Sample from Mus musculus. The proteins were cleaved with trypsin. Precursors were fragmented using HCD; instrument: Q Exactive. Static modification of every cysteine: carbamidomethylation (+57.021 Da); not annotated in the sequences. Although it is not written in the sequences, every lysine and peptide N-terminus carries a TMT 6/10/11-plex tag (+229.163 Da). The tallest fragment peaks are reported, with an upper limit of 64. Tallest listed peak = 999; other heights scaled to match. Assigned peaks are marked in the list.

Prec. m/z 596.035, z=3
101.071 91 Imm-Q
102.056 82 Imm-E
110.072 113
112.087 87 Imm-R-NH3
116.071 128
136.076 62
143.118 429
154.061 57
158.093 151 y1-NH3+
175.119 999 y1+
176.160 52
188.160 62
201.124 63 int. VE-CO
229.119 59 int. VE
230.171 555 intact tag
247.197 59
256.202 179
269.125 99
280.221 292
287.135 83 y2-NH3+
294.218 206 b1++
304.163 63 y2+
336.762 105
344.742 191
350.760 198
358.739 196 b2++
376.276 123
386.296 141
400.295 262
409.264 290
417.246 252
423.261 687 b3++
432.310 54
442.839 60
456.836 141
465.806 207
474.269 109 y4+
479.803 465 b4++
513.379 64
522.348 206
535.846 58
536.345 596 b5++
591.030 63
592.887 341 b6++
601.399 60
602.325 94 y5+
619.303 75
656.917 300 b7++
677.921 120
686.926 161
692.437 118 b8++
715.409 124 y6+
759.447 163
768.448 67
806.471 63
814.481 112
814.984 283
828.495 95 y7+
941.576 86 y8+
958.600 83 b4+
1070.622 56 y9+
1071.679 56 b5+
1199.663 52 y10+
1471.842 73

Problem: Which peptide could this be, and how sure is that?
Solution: KEELLIQAVER
How sure: 99%
Also possible: none close

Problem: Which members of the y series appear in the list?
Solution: y1, y2, y4, y5, y6, y7, y8, y9 and y10.